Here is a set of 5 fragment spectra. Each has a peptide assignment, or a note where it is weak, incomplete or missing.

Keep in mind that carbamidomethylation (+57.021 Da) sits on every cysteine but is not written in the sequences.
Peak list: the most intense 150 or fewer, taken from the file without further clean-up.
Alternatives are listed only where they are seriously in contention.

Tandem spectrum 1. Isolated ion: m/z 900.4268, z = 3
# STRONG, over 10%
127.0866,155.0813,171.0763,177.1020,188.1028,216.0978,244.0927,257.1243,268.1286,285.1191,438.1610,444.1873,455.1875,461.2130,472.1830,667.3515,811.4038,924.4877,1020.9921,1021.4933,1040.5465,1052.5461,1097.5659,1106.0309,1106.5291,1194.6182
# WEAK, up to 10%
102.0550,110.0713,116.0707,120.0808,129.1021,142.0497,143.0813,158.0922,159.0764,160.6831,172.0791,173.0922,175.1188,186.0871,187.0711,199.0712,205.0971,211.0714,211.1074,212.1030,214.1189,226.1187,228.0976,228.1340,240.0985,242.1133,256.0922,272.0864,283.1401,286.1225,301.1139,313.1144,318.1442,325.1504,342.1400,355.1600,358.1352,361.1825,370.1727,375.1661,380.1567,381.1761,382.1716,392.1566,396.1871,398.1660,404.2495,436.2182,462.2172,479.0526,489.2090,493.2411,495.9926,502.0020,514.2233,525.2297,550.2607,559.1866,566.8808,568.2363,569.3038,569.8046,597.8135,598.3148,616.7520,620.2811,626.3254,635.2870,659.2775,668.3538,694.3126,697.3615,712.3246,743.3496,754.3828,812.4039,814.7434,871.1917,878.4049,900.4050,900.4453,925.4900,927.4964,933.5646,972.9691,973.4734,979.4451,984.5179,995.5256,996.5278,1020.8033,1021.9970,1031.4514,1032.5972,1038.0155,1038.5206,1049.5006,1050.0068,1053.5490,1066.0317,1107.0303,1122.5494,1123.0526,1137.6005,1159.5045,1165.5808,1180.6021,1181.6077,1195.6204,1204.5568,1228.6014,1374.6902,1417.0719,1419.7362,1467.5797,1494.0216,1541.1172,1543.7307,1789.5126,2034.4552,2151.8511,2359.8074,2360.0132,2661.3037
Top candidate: GFP(+15.99)GNP(+15.99)GPP(+15.99)GSP(+15.99)GAAGHQGAIGSP(+15.99)GPAGPR
How sure: doubtful
Peak identities:
mz,ion
110.07,immonium H
120.08,immonium F
158.09,y1-NH3
175.12,y1
177.10,a2
205.10,b2
226.12,GPA internal
242.11,P(+15.99)GA internal
257.12,QGA internal
268.13,P(+15.99)GP internal
283.14,GPAG internal
285.12,P(+15.99)GN internal
286.12,P(+15.99)GN internal iso1
318.14,b3
325.15,GPP(+15.99)G internal
342.14,GNP(+15.99)G internal
355.16,PP(+15.99)GS internal
370.17,P(+15.99)GAAG internal
375.17,b4
381.18,P(+15.99)GPP(+15.99) internal
382.17,NP(+15.99)GP internal
396.19,P(+15.99)GPAG internal
398.17,P(+15.99)GNP(+15.99) internal
455.19,P(+15.99)GNP(+15.99)G internal
461.21,a5
462.22,a5 iso1
472.18,b5-NH3
489.21,b5
493.24,P(+15.99)GPAGP internal
525.23,P(+15.99)GPP(+15.99)GS internal
659.28,b7
667.35,y7
668.35,y7 iso1
754.38,y8
811.40,y9
812.40,y9 iso1
924.49,y10
925.49,y10 iso1
995.53,y11
996.53,y11 iso1
1020.99,y23++
1021.49,y23++ iso1
1022.00,y23++ iso2
1049.50,y24++
1050.01,y24++ iso1
1052.55,y12
1053.55,y12 iso1
1106.03,y25++
1106.53,y25++ iso1
1107.03,y25++ iso2
1180.60,y13
1181.61,y13 iso1
1374.69,y15

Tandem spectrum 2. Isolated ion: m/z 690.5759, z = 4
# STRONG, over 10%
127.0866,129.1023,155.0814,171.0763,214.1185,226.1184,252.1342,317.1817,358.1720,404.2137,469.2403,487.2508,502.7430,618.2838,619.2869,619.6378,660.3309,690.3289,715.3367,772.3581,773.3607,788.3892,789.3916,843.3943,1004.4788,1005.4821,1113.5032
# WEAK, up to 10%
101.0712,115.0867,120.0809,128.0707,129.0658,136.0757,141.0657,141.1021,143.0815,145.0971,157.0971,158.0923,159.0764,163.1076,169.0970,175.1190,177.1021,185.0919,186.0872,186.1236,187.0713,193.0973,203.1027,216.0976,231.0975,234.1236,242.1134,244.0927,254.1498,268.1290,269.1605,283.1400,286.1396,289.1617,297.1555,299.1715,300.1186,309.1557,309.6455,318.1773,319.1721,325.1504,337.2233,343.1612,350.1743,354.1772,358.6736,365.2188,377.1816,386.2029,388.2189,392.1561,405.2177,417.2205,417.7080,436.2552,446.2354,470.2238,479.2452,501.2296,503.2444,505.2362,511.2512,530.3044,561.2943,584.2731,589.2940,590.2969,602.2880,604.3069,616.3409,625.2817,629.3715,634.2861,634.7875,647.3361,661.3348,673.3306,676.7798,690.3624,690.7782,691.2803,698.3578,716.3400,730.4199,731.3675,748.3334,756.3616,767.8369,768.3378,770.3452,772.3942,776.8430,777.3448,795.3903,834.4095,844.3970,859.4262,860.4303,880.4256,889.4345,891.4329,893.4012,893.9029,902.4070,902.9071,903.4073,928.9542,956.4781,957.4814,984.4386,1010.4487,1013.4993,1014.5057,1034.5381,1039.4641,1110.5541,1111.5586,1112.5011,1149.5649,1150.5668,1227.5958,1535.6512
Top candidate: QGPSGASGERGP(+15.99)P(+15.99)GPMGPPGLAGPP(+15.99)GESGR
How sure: doubtful
Also possible: QGP(+15.99)SGASGERGPP(+15.99)GPMGPPGLAGPP(+15.99)GESGR - doubtful
Same sequence; the site is what is uncertain.
Peak identities (best match):
mz,ion
101.07,a1
158.09,a2
175.12,y1
186.09,b2
216.10,y4-NH3++
226.12,AGP internal
242.11,GPS internal
252.13,GPP internal
268.13,P(+15.99)GP internal
283.14,b3
299.17,GLAG internal
300.12,P(+15.99)GE internal
309.16,GPPG internal
309.65,y6++
319.17,y3
325.15,GPP(+15.99)G internal
358.17,y7++
358.67,y7++ iso1
365.22,PPGL internal
436.26,PPGLA internal
505.24,y5
604.31,y13++
618.28,y6
619.29,y6 iso1
625.28,b14-H2O++
634.29,b14++
634.79,b14++ iso1
715.34,y7
716.34,y7 iso1
748.33,b16++
767.84,b17-H2O++
768.34,b17-H2O++ iso1
772.36,y8
773.36,y8 iso1
776.84,b17++
777.34,b17++ iso1
843.39,y9
844.40,y9 iso1
893.40,b20-H2O++
893.90,b20-H2O++ iso1
902.41,b20++
902.91,b20++ iso1
903.41,b20++ iso2
956.48,y10
957.48,y10 iso1
1013.50,y11
1014.51,y11 iso1
1110.55,y12
1111.56,y12 iso1
1535.65,b17-NH3

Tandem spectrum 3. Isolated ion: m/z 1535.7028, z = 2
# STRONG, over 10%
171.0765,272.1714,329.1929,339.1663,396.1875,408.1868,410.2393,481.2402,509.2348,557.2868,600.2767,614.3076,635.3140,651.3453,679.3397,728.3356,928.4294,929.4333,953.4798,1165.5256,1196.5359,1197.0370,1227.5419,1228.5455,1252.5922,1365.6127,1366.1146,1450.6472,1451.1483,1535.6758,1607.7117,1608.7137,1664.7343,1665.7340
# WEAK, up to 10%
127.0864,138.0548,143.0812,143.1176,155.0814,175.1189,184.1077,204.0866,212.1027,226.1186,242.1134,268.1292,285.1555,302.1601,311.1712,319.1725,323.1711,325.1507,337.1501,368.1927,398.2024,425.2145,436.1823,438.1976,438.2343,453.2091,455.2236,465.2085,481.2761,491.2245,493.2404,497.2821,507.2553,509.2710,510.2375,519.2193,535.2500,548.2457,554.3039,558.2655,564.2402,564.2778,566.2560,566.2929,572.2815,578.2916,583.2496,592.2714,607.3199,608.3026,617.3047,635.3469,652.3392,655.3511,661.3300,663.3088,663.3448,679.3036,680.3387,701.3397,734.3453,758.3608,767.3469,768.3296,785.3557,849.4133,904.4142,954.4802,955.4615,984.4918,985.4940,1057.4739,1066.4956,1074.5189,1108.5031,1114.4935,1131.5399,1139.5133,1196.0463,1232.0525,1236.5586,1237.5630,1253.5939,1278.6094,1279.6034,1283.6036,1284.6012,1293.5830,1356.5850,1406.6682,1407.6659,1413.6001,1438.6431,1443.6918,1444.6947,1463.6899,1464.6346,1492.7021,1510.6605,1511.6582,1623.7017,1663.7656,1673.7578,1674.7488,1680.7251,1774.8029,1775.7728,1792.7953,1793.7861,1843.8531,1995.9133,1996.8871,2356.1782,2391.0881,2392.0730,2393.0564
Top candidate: GLP(+15.99)GPP(+15.99)GAP(+15.99)GPQGFQGPPGEP(+15.99)GEP(+15.99)GGSGPMGPR
How sure: leaning
Peak identities:
mz,ion
127.09,GP-CO internal
143.08,P(+15.99)G-CO internal
143.12,a2
155.08,GP internal
171.08,P(+15.99)G internal
175.12,y1
226.12,PQ internal
242.11,P(+15.99)GA internal
268.13,P(+15.99)GP internal
272.17,y2
323.17,b4-H2O
325.15,GPP(+15.99)G internal
329.19,y3
339.17,PP(+15.99)GA internal
396.19,P(+15.99)GPQ internal
410.24,a5
438.20,P(+15.99)GPP(+15.99)G internal
438.23,b5
453.21,P(+15.99)GPQG internal
509.23,P(+15.99)GPP(+15.99)GA internal
510.24,P(+15.99)GPP(+15.99)GA internal iso1
557.29,y5
558.27,PQGFQ internal
600.28,P(+15.99)GPQGF internal
608.30,b7
614.31,y6
651.35,a8
661.33,b8-H2O
679.34,b8
680.34,b8 iso1
701.34,y7
758.36,y8
849.41,b10
928.43,y10
929.43,y10 iso1
1057.47,y11
1074.52,b12
1114.49,y12
1131.54,b13
1196.54,y25++
1197.04,y25++ iso1
1227.54,y13
1228.55,y13 iso1
1232.05,y26++
1278.61,b14
1279.60,b14 iso1
1356.59,y14
1365.61,y29++
1366.11,y29++ iso1
1406.67,b15
1407.67,b15 iso1
1413.60,y15
1450.65,y31++
1451.15,y31++ iso1
1463.69,b16
1510.66,y16
1511.66,y16 iso1
1607.71,y17
1608.71,y17 iso1
1664.73,y18
1665.73,y18 iso1
1775.77,y19-NH3
1792.80,y19
1793.79,y19 iso1
1843.85,b20
1995.91,b22-H2O
1996.89,y21
2392.07,y25
2393.06,y25 iso1

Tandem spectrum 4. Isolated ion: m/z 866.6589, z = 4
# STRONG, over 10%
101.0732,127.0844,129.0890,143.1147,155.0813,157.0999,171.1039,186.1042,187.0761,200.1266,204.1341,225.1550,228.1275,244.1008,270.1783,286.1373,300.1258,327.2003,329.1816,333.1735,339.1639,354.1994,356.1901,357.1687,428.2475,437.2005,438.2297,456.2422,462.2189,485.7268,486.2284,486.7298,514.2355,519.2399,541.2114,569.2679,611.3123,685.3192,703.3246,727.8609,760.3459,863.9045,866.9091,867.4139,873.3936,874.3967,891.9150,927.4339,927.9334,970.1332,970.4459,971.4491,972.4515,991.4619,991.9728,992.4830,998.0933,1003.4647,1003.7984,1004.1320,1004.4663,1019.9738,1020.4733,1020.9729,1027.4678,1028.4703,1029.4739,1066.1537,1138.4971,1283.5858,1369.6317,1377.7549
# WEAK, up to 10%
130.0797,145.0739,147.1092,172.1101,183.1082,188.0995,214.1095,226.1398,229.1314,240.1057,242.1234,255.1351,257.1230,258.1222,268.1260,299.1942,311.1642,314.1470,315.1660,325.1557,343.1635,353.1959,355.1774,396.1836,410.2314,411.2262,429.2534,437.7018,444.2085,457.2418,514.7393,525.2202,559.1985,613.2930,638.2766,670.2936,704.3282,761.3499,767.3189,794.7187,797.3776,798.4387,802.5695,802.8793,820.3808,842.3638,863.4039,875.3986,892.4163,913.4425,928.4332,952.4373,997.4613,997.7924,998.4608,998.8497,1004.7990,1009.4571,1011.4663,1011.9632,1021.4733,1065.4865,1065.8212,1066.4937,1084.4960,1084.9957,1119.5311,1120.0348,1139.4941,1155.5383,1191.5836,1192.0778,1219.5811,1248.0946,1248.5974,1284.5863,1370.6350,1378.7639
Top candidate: not identified

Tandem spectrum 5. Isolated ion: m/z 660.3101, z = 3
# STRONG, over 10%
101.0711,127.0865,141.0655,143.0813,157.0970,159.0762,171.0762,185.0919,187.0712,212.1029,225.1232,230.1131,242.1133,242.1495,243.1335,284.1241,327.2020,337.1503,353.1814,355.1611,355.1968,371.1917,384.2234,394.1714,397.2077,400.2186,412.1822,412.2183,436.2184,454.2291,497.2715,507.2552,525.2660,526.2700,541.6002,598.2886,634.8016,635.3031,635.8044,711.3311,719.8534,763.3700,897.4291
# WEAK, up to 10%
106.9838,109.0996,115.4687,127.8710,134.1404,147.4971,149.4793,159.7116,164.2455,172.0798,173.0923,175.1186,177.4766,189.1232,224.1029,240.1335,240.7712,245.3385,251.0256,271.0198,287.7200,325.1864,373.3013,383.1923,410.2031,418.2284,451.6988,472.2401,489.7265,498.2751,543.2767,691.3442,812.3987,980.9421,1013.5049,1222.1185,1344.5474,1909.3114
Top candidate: GEP(+15.99)GPSGLP(+15.99)GPP(+15.99)GERGGP(+15.99)GSR
How sure: doubtful
Also possible: GEPGP(+15.99)SGLP(+15.99)GPP(+15.99)GERGGP(+15.99)GSR - doubtful
Same sequence; the site is what is uncertain.
Peak identities (best match):
mz,ion
159.08,a2
175.12,y1
187.07,b2
598.29,y19+++
634.80,y13++
635.30,y13++ iso1
635.80,y13++ iso2
691.34,y14++
711.33,b8
719.85,y15++
763.37,y16++

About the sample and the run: The study covers Homo sapiens and Mus musculus. The study characterizes the extracellular matrix composition of proliferative versus dormant head and neck squamous cell carcinoma (HEp3) xenografts to identify ECM niche components that instruct tumor cell dormancy. Tumors were decellularized to enrich insoluble ECM proteins, which were analysed by label-free proteomics. The enzyme used for digestion was trypsin. Instrument used: LTQ Orbitrap Velos.